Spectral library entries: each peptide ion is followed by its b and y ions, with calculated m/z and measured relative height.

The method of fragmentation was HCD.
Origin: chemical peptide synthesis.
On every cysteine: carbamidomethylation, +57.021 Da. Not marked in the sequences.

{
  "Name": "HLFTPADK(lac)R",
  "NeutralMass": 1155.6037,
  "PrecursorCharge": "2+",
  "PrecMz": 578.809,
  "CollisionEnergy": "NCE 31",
  "data": {"175.119": [0.703, "y1"], "251.150": [1.000, "b2"], "329.680": [0.030, "y5^2"], "334.182": [0.003, "b6^2"], "375.235": [0.589, "y2"], "380.203": [0.202, "y6^2"], "398.219": [0.103, "b3"], "453.738": [0.011, "y7^2"], "490.262": [0.019, "y3"], "499.266": [0.060, "b4"], "658.352": [0.280, "y5"], "667.356": [0.015, "b6"], "759.400": [0.215, "y6"], "782.383": [0.055, "b7"], "906.468": [0.912, "y7"], "982.499": [0.013, "b8"], "1019.552": [0.278, "y8"]}
}

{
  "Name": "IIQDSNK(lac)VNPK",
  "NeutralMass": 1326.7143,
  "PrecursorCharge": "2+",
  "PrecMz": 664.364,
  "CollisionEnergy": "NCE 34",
  "data": {"147.113": [0.154, "y1"], "227.175": [0.389, "b2"], "244.166": [0.763, "y2"], "355.234": [0.101, "b3"], "358.208": [0.770, "y3"], "429.738": [0.022, "y7^2"], "457.277": [0.281, "y4"], "470.261": [0.027, "b4"], "542.785": [0.353, "b9^2"], "551.280": [0.101, "y9^2"], "657.393": [0.209, "y5"], "771.436": [0.155, "y6"], "858.468": [0.402, "y7"], "871.452": [0.033, "b7"], "973.495": [0.871, "y8"], "1101.553": [1.000, "y9"], "1214.638": [0.083, "y10"]}
}

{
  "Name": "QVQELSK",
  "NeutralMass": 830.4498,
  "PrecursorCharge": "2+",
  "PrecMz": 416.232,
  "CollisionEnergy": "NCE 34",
  "data": {"147.113": [1.000, "y1"], "228.134": [0.806, "b2"], "234.145": [0.446, "y2"], "347.229": [0.262, "y3"], "356.193": [0.156, "b3"], "476.271": [0.175, "y4"]}
}

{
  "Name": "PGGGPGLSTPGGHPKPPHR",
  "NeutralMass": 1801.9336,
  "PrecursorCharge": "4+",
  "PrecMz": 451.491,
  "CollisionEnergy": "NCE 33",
  "data": {"155.081": [0.171, "b2"], "175.119": [0.503, "y1"], "212.103": [0.144, "b3"], "253.645": [0.205, "y4^2"], "269.124": [0.237, "b4"], "360.533": [0.260, "y10^3"], "409.231": [0.136, "y3"], "423.199": [0.580, "b6"], "491.770": [0.278, "y9^2"], "506.283": [0.750, "y4"], "531.287": [0.157, "y16^3"], "536.283": [0.132, "b7"], "540.297": [0.721, "y10^2"], "731.431": [1.000, "y6"]}
}

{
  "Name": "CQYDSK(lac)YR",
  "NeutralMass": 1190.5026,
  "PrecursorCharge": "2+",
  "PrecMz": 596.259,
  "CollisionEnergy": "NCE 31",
  "data": {"175.119": [0.315, "y1"], "289.096": [0.004, "b2"], "313.169": [0.007, "y4^2"], "338.182": [0.200, "y2"], "452.160": [0.001, "b3"], "516.243": [0.009, "y7^2"], "538.298": [0.119, "y3"], "625.330": [0.504, "y4"], "654.219": [0.002, "b5"], "740.357": [0.521, "y5"], "903.421": [1.000, "y6"], "1031.479": [0.080, "y7"]}
}

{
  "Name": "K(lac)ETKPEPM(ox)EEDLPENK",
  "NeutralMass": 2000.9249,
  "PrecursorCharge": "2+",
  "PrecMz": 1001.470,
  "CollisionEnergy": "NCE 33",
  "data": {"147.113": [0.104, "y1"], "261.156": [0.447, "y2"], "330.166": [0.316, "b2"], "390.198": [0.065, "y3"], "431.214": [0.581, "b3"], "487.251": [1.000, "y4"], "515.250": [0.022, "b8^2"], "559.309": [0.069, "b4"], "579.771": [0.026, "b9^2"], "600.335": [0.388, "y5"], "609.271": [0.077, "y10^2"], "701.806": [0.042, "b11^2"], "715.362": [0.062, "y6"], "722.319": [0.026, "y12^2"], "758.348": [0.022, "b12^2"], "785.404": [0.246, "b6"], "836.890": [0.051, "y14^2"], "844.405": [0.038, "y7"], "901.412": [0.032, "y15^2"], "973.447": [0.041, "y8"], "1120.483": [0.037, "y9"], "1217.535": [0.170, "y10"], "1287.577": [0.033, "b10"], "1402.604": [0.145, "b11"], "1443.631": [0.261, "y12"], "1515.688": [0.133, "b12"]}
}

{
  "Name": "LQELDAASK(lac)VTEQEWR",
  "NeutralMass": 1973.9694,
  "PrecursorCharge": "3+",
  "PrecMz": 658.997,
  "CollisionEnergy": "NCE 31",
  "data": {"175.119": [0.243, "y1"], "242.150": [0.291, "b2"], "361.198": [0.299, "y2"], "371.193": [0.308, "b3"], "424.698": [0.033, "y6^2"], "474.233": [0.024, "y7^2"], "484.277": [0.047, "b4"], "490.241": [0.177, "y3"], "514.767": [0.029, "b9^2"], "574.291": [0.048, "y8^2"], "599.304": [0.159, "b5"], "617.807": [0.008, "y9^2"], "618.299": [0.270, "y4"], "653.325": [0.056, "y10^2"], "670.341": [0.078, "b6"], "741.378": [0.129, "b7"], "747.342": [0.198, "y5"], "807.896": [0.022, "b14^2"], "828.410": [0.095, "b8"], "848.390": [1.000, "y6"], "931.450": [0.015, "y15^2"], "947.458": [0.469, "y7"], "1028.526": [0.047, "b9"], "1127.594": [0.007, "b10"], "1147.574": [0.057, "y8"], "1234.606": [0.029, "y9"], "1305.643": [0.037, "y10"]}
}

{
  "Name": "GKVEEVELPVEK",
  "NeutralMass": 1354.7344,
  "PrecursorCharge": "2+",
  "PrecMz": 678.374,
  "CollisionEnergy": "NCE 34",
  "data": {"147.113": [0.216, "y1"], "186.124": [0.734, "b2"], "276.155": [0.216, "y2"], "285.192": [0.296, "b3"], "375.224": [0.042, "y3"], "414.235": [0.088, "b4"], "472.277": [1.000, "y4"], "543.277": [0.070, "b5"], "585.361": [0.198, "y5"], "605.322": [0.021, "b11^2"], "642.346": [0.059, "b6"], "649.864": [0.023, "y11^2"], "714.403": [0.171, "y6"], "771.388": [0.067, "b7"], "813.472": [0.170, "y7"], "884.472": [0.151, "b8"], "942.514": [0.217, "y8"], "1071.557": [0.370, "y9"], "1080.594": [0.043, "b10"], "1170.625": [0.280, "y10"], "1209.636": [0.021, "b11"]}
}

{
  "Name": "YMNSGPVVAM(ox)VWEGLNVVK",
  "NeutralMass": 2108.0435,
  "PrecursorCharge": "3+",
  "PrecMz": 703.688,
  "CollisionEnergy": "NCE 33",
  "data": {"147.113": [1.000, "y1"], "173.128": [0.170, "y3^2"], "246.181": [0.094, "y2"], "295.111": [0.081, "b2"], "409.154": [0.066, "b3"], "459.293": [0.132, "y4"], "553.208": [0.117, "b5"], "572.377": [0.079, "y5"], "629.398": [0.550, "y6"], "749.329": [0.185, "b7"], "758.441": [0.587, "y7"], "848.397": [0.133, "b8"], "919.434": [0.107, "b9"], "944.520": [0.793, "y8"], "1043.588": [0.424, "y9"], "1165.538": [0.085, "b11"], "1190.624": [0.110, "y10"]}
}

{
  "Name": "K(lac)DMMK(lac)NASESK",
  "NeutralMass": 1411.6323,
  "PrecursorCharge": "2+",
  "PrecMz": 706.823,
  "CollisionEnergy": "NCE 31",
  "data": {"147.113": [0.378, "y1"], "234.145": [0.478, "y2"], "261.132": [0.008, "y5^2"], "316.150": [0.835, "b2"], "363.187": [0.143, "y3"], "389.677": [0.018, "b5^2"], "418.211": [0.011, "y7^2"], "446.699": [0.026, "b6^2"], "447.191": [1.000, "b3"], "450.219": [0.486, "y4"], "482.217": [0.021, "b7^2"], "521.257": [0.343, "y5"], "578.231": [0.100, "b4"], "590.255": [0.007, "b9^2"], "635.299": [0.574, "y6"], "778.347": [0.182, "b5"], "835.416": [0.449, "y7"], "892.390": [0.009, "b6"], "963.427": [0.037, "b7"], "966.456": [0.603, "y8"], "1097.497": [0.431, "y9"], "1179.502": [0.014, "b9"], "1212.524": [0.339, "y10"]}
}

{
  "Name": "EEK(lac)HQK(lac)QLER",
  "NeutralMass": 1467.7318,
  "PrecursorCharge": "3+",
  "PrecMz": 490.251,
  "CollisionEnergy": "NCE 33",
  "data": {"175.119": [0.538, "y1"], "209.126": [0.020, "y3^2"], "259.092": [0.024, "b2"], "273.156": [0.008, "y4^2"], "304.162": [0.426, "y2"], "373.214": [0.032, "y5^2"], "417.246": [1.000, "y3"], "437.243": [0.020, "y6^2"], "459.209": [0.019, "b3"], "462.725": [0.018, "b6^2"], "505.773": [0.463, "y7^2"], "545.304": [0.773, "y4"], "605.831": [0.287, "y8^2"], "670.352": [0.046, "y9^2"], "745.420": [0.307, "y5"], "873.479": [0.337, "y6"], "924.442": [0.021, "b6"], "1010.538": [0.063, "y7"], "1052.501": [0.005, "b7"]}
}

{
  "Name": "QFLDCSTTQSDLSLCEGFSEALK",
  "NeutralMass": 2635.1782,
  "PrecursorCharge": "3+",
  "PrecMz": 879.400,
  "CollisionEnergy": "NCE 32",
  "data": {"147.113": [0.368, "y1"], "230.642": [0.015, "y4^2"], "260.197": [0.025, "y2"], "331.234": [0.221, "y3"], "389.218": [0.223, "b3"], "460.277": [0.233, "y4"], "504.245": [0.099, "b4"], "547.309": [0.394, "y5"], "577.282": [0.035, "y10^2"], "664.276": [0.073, "b5"], "677.340": [0.025, "y12^2"], "694.377": [0.117, "y6"], "751.398": [0.836, "y7"], "852.356": [0.109, "b7"], "880.441": [0.581, "y8"], "943.446": [0.019, "y17^2"], "1040.472": [1.000, "y9"], "1153.556": [0.217, "y10"], "1240.588": [0.480, "y11"], "1283.521": [0.073, "b11"], "1353.672": [0.057, "y12"], "1396.605": [0.023, "b12"], "1468.699": [0.079, "y13"]}
}

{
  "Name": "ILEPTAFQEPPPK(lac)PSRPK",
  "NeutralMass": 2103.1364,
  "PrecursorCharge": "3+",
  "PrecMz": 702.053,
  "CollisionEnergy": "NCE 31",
  "data": {"147.113": [0.137, "y1"], "227.175": [1.000, "b2"], "244.166": [0.100, "y2"], "292.679": [0.088, "y5^2"], "356.218": [0.237, "b3"], "392.737": [0.013, "y6^2"], "400.267": [0.039, "y3"], "453.271": [0.016, "b4"], "487.299": [0.031, "y4"], "489.790": [0.301, "y8^2"], "538.317": [0.757, "y9^2"], "584.352": [0.412, "y5"], "602.838": [0.012, "y10^2"], "625.356": [0.020, "b6"], "666.867": [0.029, "y11^2"], "740.401": [0.052, "y12^2"], "772.424": [0.041, "b7"], "775.920": [0.058, "y13^2"], "784.468": [0.035, "y6"], "809.430": [0.009, "b14^2"], "826.444": [0.056, "y14^2"], "852.946": [0.008, "b15^2"], "874.970": [0.490, "y15^2"], "881.520": [0.214, "y7"], "930.996": [0.047, "b16^2"], "939.491": [0.125, "y16^2"], "978.573": [0.258, "y8"], "979.523": [0.499, "b17^2"], "996.033": [0.010, "y17^2"], "1029.525": [0.231, "b9"], "1075.626": [0.832, "y9"], "1204.668": [0.115, "y10"], "1332.727": [0.061, "y11"], "1479.795": [0.037, "y12"], "1651.880": [0.010, "y14"], "1748.933": [0.005, "y15"]}
}